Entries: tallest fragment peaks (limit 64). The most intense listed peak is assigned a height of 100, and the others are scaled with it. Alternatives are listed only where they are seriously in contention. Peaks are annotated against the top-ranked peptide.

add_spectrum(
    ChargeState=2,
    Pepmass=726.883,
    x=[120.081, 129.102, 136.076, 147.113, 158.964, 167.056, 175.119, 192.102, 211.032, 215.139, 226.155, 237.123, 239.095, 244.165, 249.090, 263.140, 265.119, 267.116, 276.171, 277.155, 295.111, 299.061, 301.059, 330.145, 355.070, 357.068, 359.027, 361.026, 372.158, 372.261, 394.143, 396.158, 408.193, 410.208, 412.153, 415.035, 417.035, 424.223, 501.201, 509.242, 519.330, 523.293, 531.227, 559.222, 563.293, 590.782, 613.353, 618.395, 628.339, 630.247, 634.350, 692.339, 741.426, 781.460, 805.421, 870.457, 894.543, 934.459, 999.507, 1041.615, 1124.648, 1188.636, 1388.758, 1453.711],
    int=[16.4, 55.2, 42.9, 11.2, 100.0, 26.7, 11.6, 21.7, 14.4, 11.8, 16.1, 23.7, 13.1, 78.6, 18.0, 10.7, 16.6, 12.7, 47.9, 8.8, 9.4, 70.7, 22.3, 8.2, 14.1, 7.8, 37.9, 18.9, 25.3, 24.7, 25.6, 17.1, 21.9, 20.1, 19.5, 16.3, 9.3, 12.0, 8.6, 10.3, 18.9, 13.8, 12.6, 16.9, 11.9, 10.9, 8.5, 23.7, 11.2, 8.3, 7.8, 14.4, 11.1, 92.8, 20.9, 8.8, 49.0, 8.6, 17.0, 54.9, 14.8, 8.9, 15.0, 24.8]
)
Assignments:
147.113	y1
244.165	y2
372.261	y3
519.330	y4
618.395	y5
781.460	y6
894.543	y7
1041.615	y8
1188.636	y9
265.119	b2
412.153	b3
559.222	b4
129.102	y1-18
226.155	y2-18
1124.648	y9-64
394.143	b3-18
237.123	a2
531.227	a4
396.158	int. TM(ox)F
408.193	int. M(ox)FI
410.208	int. YVF
424.223	int. FIY
509.242	int. TM(ox)FI
523.293	int. FIYV
120.081	imm(F)
136.076	imm(Y)
What it could be:
- YTM(ox)FIYVFKPK: 99%
Modified residues: oxidation on M3
Monoisotopic mass: 1451.7523 Da
Matched intensity: 50%
Bonds covered: 9 of 10
Taxon: Nitrososphaera viennensis
Stretches of unproven order: Y1-T2

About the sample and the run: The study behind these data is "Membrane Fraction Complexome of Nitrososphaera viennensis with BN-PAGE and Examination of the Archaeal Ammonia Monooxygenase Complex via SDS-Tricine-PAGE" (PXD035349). The sample was obtained from Nitrososphaera viennensis EN76. The proteins underwent trypsin digestion. Instrument used: Q Exactive HF. Fragment peaks have been charge-reduced to 1+ wherever their charge could be determined.